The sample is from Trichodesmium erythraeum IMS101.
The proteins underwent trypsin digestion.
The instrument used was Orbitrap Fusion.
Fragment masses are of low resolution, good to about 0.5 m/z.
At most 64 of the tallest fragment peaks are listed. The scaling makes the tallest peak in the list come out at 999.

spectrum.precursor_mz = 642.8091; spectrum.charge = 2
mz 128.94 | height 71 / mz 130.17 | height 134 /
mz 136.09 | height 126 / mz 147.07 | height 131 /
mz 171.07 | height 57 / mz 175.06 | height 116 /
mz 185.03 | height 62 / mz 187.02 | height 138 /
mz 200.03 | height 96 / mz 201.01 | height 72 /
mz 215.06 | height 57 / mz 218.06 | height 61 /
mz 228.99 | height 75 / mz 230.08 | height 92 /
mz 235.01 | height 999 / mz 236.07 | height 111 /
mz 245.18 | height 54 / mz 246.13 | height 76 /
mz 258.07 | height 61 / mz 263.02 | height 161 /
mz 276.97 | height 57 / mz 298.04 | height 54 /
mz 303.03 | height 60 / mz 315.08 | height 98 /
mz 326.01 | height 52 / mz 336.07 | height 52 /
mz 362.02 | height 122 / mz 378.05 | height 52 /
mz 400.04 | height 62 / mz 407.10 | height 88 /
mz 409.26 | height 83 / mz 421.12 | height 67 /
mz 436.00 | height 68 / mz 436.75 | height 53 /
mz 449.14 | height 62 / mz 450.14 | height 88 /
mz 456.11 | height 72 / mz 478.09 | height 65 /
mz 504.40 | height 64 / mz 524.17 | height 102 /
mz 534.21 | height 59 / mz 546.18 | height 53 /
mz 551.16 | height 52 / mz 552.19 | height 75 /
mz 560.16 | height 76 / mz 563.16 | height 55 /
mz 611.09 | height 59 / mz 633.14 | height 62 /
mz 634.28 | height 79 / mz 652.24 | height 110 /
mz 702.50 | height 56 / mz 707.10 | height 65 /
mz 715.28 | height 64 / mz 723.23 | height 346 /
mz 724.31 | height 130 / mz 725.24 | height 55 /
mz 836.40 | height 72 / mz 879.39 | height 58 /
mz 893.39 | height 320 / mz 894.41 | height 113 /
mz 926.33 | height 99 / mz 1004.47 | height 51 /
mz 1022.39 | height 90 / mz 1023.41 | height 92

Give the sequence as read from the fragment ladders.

Neutral precursor mass: 1283.604 Da, from m/z 642.8091 at charge 2+.

Here is the y series, read from the C-terminus and starting from water plus a proton (19.018):
y1 147.07: +128.05 = K/Q
y2 246.13: +99.06 = V
y3 409.26: +163.13 = Y
y4 524.17: +114.91 = D
y5 652.24: +128.07 = K/Q
y6 723.23: +70.99 = A
y7 836.40: +113.17 = L/I
y8 893.39: +56.99 = G
y9 1022.39: +129.00 = E
End of the y ladder to MH+: 262.22 = a gap that could be D + F, or D + M(+15.99), or M + M, or V + Y

For the b series, read from the N-terminus and start from a proton (1.007):
b2 263.02: +262.01 = a gap that could be D + F, or D + M(+15.99), or M + M, or V + Y
b? 449.14: +186.12 = a gap that could be W, or A + D, or E + G, or S + V
b? 633.14: +184.00 = a gap that could be A + L/I, or P + S

The steps fix [262.01 Da]EGLA(K/Q)DYV(K/Q), where a mass stands for residues that they leave open. L stands for leucine or isoleucine, which have the same mass.

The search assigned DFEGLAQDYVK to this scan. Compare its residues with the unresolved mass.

262.01: DF, 262.095 by calculation
Whole peptide: calculated 1283.603 Da, measured 1283.604.

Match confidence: very strong, 99%
Peak labels: a2 (235.01), y6 (723.23), y8 (893.39), b2 (263.02), y1 (147.07), y6 M+1 (724.31), Imm-Y (136.09), y6²⁺ (362.02), y8 M+1 (894.41), y5 (652.24), y4 (524.17), y9 (1022.39), y3 (409.26), y2 (246.13), y2-NH3 (228.99), y7 (836.40), y1-H2O (128.94), a4 (421.12), b6 (633.14), b4 (449.14), a5 (534.21), y9-H2O (1004.47)